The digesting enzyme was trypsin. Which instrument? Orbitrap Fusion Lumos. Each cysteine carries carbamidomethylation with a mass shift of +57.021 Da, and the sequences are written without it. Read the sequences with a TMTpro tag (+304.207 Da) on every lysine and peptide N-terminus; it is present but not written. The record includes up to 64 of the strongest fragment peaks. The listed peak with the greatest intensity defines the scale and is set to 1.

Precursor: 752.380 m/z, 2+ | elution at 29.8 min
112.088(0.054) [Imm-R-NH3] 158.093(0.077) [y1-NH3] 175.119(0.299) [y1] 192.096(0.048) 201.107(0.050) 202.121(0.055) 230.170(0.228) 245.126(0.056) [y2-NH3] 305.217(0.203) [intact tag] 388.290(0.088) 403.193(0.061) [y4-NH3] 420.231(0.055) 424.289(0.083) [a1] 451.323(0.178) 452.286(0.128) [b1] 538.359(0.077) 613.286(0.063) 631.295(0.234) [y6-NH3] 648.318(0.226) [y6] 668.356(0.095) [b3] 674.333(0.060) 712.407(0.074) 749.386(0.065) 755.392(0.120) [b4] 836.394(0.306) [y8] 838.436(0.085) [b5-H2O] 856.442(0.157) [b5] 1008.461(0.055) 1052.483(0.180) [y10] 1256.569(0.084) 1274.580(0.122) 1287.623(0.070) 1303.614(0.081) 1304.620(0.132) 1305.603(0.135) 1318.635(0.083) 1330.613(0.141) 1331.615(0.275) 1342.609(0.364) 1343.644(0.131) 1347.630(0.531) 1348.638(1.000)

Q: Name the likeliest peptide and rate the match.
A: FSESTPMGTSR
P(correct): 0.99

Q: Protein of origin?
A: Formin-like protein 1 (Fmnl1, Q9JL26), residues 446 to 456.

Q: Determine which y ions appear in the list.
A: y1, y6, y8 and y10.

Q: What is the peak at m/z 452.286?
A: At m/z 452.286: b1, corresponding to the first residue (F), charge 1+.